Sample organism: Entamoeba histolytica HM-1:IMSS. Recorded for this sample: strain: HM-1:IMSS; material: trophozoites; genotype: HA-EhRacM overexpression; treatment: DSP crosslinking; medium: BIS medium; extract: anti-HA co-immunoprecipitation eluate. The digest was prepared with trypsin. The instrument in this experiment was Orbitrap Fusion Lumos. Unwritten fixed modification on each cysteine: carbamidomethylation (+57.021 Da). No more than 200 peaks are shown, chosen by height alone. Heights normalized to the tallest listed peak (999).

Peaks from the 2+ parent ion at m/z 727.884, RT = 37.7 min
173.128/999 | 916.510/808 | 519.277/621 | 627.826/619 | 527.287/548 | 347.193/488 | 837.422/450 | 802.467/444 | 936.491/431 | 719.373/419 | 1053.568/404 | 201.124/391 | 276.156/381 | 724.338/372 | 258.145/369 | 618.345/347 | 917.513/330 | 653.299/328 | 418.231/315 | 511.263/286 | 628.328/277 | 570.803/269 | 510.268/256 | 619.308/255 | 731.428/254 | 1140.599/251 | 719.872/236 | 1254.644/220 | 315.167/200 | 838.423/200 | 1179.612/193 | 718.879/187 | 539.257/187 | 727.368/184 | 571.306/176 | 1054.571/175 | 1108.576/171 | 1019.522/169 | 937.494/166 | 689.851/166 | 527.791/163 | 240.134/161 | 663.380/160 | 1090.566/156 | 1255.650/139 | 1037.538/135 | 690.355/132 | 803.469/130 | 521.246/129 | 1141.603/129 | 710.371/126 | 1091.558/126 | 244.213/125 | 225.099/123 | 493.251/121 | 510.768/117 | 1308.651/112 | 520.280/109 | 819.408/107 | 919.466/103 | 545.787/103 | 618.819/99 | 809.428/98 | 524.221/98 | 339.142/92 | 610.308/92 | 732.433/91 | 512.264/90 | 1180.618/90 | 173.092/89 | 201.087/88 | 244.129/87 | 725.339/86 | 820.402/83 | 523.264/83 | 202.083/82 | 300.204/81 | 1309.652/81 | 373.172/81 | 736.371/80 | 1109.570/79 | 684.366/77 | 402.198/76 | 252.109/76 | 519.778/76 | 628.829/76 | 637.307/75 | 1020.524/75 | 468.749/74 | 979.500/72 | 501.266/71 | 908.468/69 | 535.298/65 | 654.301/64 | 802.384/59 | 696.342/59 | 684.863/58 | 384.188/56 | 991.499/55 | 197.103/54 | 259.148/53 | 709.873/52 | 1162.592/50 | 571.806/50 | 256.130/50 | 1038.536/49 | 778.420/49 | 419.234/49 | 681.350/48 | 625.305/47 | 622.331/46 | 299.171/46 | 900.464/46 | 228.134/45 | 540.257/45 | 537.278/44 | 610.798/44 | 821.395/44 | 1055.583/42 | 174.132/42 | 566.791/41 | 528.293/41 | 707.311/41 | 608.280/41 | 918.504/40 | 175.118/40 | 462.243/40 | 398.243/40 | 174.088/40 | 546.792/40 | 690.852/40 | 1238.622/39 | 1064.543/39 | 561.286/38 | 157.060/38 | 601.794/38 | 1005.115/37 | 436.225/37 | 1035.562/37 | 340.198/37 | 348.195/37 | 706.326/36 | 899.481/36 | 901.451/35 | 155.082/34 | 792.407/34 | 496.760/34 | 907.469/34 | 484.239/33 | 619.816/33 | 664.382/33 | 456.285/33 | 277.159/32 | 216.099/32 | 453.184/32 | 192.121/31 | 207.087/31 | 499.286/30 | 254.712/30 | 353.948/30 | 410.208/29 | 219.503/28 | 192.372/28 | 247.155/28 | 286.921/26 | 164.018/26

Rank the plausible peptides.
SINSHNALVTAAEK
Reliability: 99%
Close rivals: nothing close

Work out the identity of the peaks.
155.082 int TA-H2O | 173.092 int TA | 173.128 a2 | 174.088 int NS-CO | 174.132 a2 isotope | 197.103 int SH-CO | 201.087 int AE | 201.124 b2 | 202.083 int NS | 207.087 int SH-H2O | 225.099 int SH | 228.134 int IN | 244.129 int TAA | 252.109 int HN | 258.145 y2-H2O | 259.148 y2-H2O isotope | 276.156 y2 | 277.159 y2 isotope | 299.171 int NAL | 315.167 b3 | 339.142 int NSH | 347.193 y3 | 348.195 y3 isotope | 373.172 int TAAE | 384.188 b4-H2O | 398.243 int NALV | 402.198 b4 | 410.208 b8-H2O 2+ | 418.231 y4 | 419.234 y4 isotope | 453.184 int NSHN | 468.749 b9 2+ | 501.266 y5-H2O | 510.268 b10-H2O 2+ | 510.768 b10-H2O 2+ isotope | 511.263 a5 | 512.264 a5 isotope | 519.277 y5 | 520.280 y5 isotope | 521.246 b5-H2O | 527.287 y10 2+ | 527.791 y10 2+ isotope | 528.293 y10 2+ 2nd isotope | 539.257 b5 | 540.257 b5 isotope | 545.787 b11-H2O 2+ | 570.803 y11 2+ | 571.306 y11 2+ isotope | 571.806 y11 2+ 2nd isotope | 618.345 y6 | 618.819 y12-H2O 2+ | 619.308 y12-NH3 2+ | 625.305 a6 | 627.826 y12 2+ | 628.328 y12 2+ isotope | 628.829 y12 2+ 2nd isotope | 653.299 b6 | 654.301 b6 isotope | 684.366 y13 2+ | 684.863 y13 2+ isotope | 696.342 a7 | 706.326 b7-H2O | 707.311 b7-NH3 | 718.879 precursor-H2O 2+ | 719.373 precursor-NH3 2+ | 719.872 precursor-NH3 2+ isotope | 724.338 b7 | 725.339 b7 isotope | 731.428 y7 | 732.433 y7 isotope | 802.467 y8 | 803.469 y8 isotope | 809.428 a8 | 819.408 b8-H2O | 837.422 b8 | 838.423 b8 isotope | 899.481 y9-NH3 | 916.510 y9 | 917.513 y9 isotope | 919.466 b9-NH3 | 936.491 b9 | 937.494 b9 isotope | 1019.522 b10-H2O | 1020.524 b10-H2O isotope | 1035.562 y10-H2O | 1037.538 b10 | 1038.536 b10 isotope | 1053.568 y10 | 1054.571 y10 isotope | 1055.583 y10 2nd isotope | 1090.566 b11-H2O | 1108.576 b11 | 1109.570 b11 isotope | 1140.599 y11 | 1141.603 y11 isotope | 1162.592 b12-NH3 | 1179.612 b12 | 1180.618 b12 isotope | 1254.644 y12 | 1255.650 y12 isotope | 1308.651 b13 | 1309.652 b13 isotope

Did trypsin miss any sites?
No missed cleavages.